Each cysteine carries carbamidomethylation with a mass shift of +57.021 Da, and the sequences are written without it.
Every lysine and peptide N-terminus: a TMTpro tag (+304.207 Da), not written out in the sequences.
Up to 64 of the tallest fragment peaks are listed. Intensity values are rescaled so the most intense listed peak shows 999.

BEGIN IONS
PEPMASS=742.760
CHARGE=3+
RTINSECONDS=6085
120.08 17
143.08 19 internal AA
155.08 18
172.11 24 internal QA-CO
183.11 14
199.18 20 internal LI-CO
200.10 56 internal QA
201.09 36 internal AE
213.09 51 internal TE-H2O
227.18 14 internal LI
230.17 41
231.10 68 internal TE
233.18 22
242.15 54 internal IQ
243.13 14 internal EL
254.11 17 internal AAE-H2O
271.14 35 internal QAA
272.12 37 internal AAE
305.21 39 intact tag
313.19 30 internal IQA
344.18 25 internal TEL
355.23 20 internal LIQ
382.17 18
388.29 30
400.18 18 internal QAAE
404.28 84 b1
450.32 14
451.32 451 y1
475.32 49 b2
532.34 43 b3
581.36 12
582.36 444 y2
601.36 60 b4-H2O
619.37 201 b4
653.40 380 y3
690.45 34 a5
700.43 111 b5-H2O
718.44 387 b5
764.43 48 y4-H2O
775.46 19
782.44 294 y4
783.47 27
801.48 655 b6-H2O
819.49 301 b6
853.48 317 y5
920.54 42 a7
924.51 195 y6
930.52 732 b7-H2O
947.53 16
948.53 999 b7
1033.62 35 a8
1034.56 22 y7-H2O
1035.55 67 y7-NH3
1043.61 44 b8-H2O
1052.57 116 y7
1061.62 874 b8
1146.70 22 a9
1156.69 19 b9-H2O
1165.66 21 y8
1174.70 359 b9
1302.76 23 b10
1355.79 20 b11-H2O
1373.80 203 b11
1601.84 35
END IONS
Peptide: VAGSVTELIQAAEAMK
Reliability: 99%
Modifications: only the fixed ones
Formula: C85[13C]14H170N20[15N]4O30S
Monoisotopic mass: 2225.2586 Da
Intensity explained: 97%
Neutral mass: 2225.258 Da

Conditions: Sample organism: Rattus norvegicus. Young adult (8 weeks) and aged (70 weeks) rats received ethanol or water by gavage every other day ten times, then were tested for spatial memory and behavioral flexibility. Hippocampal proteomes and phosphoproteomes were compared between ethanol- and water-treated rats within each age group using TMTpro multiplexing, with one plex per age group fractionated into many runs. Sample details: material: hippocampus; time: young adult (8 weeks old at start); tmt mix: ethanol gavage and water gavage rats; fraction: 10. Proteins were cut into peptides with trypsin. Spectra were acquired on Q Exactive HF.